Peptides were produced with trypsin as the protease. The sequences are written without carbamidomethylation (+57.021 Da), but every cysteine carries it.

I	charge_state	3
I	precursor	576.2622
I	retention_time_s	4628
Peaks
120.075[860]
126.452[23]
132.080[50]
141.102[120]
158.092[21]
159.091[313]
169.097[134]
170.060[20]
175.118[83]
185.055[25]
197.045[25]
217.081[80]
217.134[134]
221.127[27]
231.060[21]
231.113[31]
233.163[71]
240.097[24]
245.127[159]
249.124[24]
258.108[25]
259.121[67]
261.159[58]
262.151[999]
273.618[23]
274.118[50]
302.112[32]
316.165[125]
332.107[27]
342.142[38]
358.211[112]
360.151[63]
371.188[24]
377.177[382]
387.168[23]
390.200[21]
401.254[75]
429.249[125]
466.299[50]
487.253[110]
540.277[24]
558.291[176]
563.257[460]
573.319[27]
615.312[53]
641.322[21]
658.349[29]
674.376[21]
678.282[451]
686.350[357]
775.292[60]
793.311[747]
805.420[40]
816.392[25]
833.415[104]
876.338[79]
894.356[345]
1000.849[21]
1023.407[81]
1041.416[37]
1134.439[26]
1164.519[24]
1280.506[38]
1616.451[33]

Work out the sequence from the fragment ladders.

Precursor m/z 576.2622, charge 3+, neutral mass 1725.765 Da.

y series, reading in from the C-terminus, initial value water plus a proton (19.018):
y1 175.118: +156.100 = R
y2 262.151: +87.033 = S
y3 377.177: +115.026 = D
y4 563.257: +186.080 = W
y5 678.282: +115.025 = D
y6 793.311: +115.029 = D
y7 894.356: +101.045 = T
y8 1041.416: +147.060 = F
The whole peptide (MH+) lies 685.36 above the last y ion, matching a stretch of undetermined residues

Starting from a proton (1.007), the b series reads from the N-terminus:
b2 169.097: +168.090 = a gap that could be A + P
b3 316.165: +147.068 = F
b4 429.249: +113.084 = L/I
b5 558.291: +129.042 = E
b6 686.350: +128.059 = Q
b7 833.415: +147.065 = F
b? 1164.519: +331.104 = a stretch of undetermined residues

These singly charged ions give only part of the sequence: <gap 168.090>FLEQFTDDWDSR. Leu and Ile weigh the same, so both are written L.

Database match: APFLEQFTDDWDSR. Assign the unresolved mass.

168.090 Da is AP, whose residues add up to 168.090.
Total: 1725.763 Da calculated, 1725.765 Da from the precursor.

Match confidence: high
Peaks accounted for:
ion	m/z
y1 +R	175.118
y2 +S	262.151
y3 +D	377.177
y4 +W	563.257
y5 +D	678.282
y6 +D	793.311
y7 +T	894.356
y8 +F	1041.416
b2 +AP	169.097
b3 +F	316.165
b4 +L	429.249
b5 +E	558.291
b6 +Q	686.350
b7 +F	833.415
b10 +TDD	1164.519
y1-NH3	158.092
y2-NH3	245.127
y3-NH3	360.151
y4-NH3++	273.618
y6-H2O	775.292
y7-H2O	876.338
y8-H2O	1023.407
y10-H2O	1280.506
b5-H2O	540.277
b7-NH3	816.392
a2	141.102
a4	401.254
a7	805.420
internal TD	217.081
internal FT-CO	221.127
internal DD	231.060
internal FT-H2O	231.113
internal FL-CO	233.163
internal EQ-H2O	240.097
internal FT	249.124
internal EQ	258.108
internal FL	261.159
internal DW-CO	274.118
internal DW	302.112
internal TDD	332.107
internal PFL	358.211
internal FLE	390.200
internal PFLE	487.253
internal PFLEQ	615.312
immonium W	159.091